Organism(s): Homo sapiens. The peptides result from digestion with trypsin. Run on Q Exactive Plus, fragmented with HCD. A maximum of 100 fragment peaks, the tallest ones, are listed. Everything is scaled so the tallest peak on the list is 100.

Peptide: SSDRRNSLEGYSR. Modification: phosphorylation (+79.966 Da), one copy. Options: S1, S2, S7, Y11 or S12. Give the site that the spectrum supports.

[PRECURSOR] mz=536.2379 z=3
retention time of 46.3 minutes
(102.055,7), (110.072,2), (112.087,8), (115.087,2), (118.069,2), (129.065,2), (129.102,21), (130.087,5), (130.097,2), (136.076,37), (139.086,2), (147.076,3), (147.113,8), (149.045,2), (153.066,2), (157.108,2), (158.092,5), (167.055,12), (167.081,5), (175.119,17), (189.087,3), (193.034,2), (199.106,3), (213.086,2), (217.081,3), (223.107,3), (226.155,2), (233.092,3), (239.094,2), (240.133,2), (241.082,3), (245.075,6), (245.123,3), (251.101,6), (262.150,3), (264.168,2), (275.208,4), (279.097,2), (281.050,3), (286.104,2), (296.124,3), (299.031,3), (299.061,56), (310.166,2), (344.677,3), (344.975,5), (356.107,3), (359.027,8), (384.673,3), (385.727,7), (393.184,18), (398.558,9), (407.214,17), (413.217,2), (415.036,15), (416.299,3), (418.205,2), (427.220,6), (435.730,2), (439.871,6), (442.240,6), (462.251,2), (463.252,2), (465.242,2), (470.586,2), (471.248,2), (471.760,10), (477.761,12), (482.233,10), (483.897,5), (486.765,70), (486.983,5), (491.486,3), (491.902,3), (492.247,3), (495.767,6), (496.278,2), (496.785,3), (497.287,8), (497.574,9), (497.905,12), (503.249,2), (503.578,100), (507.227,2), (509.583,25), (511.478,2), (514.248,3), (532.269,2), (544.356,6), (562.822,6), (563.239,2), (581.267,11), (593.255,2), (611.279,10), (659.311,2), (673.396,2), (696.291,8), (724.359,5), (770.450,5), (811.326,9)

Modification site S7, peptide SSDRRNS[Phospho]LEGYSR. The modification must be on S7, not on Y11, to fit y4 at 482.233, y5 at 611.279 and y6 at 724.359. Judged by y9 2+ at 581.267 and y10 2+ at 659.311, the fit is to S7 and not to S2. On the basis of y4 at 482.233, y5 at 611.279 and y6 at 724.359, the site that fits is S7, not S12.

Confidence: high
Also possible: S[Phospho]SDRRNSLEGYSR (very low)
Assignments (first sequence): y1 at 175.119 | y2 at 262.150 | y4 at 482.233 | y5 at 611.279 | y6 at 724.359 | y9 2+ at 581.267 | y10 2+ at 659.311 | y10 3+ at 439.871 | y12 3+ at 507.227 | b9 2+ at 563.239 | y1-H2O at 157.108 | y1-NH3 at 158.092 | y2-NH3 at 245.123 | y9-H3PO4 2+ at 532.269 | b7-H3PO4 2+ at 393.184 | b9-H3PO4 2+ at 514.248 | a2 at 147.076 | p-H3PO4 3+ at 503.578 | imm(E) at 102.055 | imm(R-NH3) at 112.087 | imm(Y) at 136.076